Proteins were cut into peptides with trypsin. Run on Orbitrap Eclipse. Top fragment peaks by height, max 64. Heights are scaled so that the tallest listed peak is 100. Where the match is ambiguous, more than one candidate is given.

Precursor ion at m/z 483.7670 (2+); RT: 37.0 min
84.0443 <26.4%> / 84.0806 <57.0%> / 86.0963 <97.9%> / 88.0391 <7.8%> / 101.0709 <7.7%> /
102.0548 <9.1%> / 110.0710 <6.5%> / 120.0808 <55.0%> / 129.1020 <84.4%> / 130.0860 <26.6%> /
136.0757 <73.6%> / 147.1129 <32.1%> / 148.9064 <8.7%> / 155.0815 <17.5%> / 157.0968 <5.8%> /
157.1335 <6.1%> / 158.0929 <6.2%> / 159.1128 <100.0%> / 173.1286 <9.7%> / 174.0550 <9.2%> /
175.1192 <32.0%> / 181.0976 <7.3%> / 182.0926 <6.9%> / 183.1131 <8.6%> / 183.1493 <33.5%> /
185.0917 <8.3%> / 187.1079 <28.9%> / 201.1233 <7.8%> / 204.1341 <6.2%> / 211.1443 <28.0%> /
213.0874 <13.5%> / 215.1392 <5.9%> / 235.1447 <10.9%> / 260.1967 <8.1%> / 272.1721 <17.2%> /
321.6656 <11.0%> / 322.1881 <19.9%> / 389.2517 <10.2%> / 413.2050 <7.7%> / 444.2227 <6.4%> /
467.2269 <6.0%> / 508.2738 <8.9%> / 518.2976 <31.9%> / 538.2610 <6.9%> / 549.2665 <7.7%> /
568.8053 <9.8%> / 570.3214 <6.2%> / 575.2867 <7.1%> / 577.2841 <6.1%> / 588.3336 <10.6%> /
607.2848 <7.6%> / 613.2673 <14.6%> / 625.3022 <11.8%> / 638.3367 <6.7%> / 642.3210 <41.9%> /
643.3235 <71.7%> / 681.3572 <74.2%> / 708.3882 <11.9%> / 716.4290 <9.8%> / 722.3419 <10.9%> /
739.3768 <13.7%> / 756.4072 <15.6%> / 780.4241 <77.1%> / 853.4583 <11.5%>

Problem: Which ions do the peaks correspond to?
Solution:
  175.1192 y1 +R
  389.2517 y3 +TL
  518.2976 y4 +E
  681.3572 y5 +Y
  780.4241 y6 +V
  187.1079 b2 +SV
  158.0929 y1-NH3
  159.1128 a2
  84.0443 imm E-H2O
  86.0963 imm L/I
  102.0548 imm E
  136.0757 imm Y

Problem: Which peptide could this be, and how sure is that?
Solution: SVVYETLR
Assignment confidence: 0.99
Competing matches: none

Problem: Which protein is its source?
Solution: Uncharacterized protein (KIW84_057316, A0A9D5ANP0, Pisum sativum), residues 360 to 367; the same sequence is also encoded elsewhere (other genes: 1).

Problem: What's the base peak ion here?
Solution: That's a2 at m/z 159.1128, in other words the first 2 residues (SV), charge 1+, minus CO.

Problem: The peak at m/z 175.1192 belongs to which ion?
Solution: The identity of the m/z 175.1192 peak is y1: the last residue (R), charge 1+.